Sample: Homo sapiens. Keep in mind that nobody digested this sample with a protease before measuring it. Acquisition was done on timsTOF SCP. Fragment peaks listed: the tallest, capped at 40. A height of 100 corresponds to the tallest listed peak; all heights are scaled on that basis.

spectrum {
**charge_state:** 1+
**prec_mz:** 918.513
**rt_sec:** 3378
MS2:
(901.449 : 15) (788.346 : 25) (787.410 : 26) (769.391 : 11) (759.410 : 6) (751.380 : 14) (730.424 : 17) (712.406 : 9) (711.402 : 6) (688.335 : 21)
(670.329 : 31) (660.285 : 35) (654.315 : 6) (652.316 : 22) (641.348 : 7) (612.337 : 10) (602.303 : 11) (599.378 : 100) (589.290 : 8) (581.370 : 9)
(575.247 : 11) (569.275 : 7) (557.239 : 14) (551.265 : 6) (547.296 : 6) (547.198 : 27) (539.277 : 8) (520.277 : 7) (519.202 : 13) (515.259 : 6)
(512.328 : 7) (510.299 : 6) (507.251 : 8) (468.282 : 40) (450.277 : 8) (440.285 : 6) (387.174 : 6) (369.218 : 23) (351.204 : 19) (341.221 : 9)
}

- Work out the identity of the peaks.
  - 369.218: internal PGTL
- 387.174: internal MPGT
- 468.282: internal PGTLV
- 557.239: b6-H2O
- 575.247: b6
- 581.370: y6-H2O
- 599.378: y6
- 670.329: b7-H2O
- 688.335: b7
- 712.406: y7-H2O
- 730.424: y7
- 759.410: a8
- 769.391: b8-H2O
- 787.410: b8
- 901.449: precursor-NH3

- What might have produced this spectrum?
  1. TSMPGTLVL, near certain